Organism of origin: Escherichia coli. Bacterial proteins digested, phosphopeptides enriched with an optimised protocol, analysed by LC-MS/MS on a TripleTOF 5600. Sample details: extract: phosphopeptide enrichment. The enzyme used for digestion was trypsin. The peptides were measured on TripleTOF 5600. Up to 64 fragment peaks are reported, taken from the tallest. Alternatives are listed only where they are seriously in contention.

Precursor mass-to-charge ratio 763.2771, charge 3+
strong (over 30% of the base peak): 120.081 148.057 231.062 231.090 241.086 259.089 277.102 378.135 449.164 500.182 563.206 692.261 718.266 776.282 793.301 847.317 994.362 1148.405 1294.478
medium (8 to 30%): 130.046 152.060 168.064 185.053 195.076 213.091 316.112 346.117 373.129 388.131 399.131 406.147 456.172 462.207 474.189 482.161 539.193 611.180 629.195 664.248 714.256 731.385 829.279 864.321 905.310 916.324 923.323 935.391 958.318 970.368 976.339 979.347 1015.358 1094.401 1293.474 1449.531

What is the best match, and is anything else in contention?
DDFANETADDAEAGDSEEEEE
Est. probability: 99%

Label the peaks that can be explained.
imm. F 120.081, b2+ 231.062, y2-H2O+ 259.089, y2+ 277.102, b3+ 378.135, y3-H2O+ 388.131, y3+ 406.147, b4+ 449.164, b5+ 563.206, b6+ 692.261, b7-NH3+ 776.282, b7+ 793.301, b8-NH3+ 847.317, b8+ 864.321, y8-H2O+ 905.310, y8+ 923.323, y9-H2O+ 976.339, b9+ 979.347, y9+ 994.362, b10+ 1094.401, b11-NH3+ 1148.405, b12+ 1294.478

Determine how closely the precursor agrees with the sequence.
The theoretical value, m/z 763.2754, yields a relative error of +2.2 ppm.

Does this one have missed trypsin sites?
None present.

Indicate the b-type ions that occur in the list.
b2, b3, b4, b5, b6, b7, b8, b9, b10 and b12.

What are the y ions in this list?
y2, y3, y8 and y9.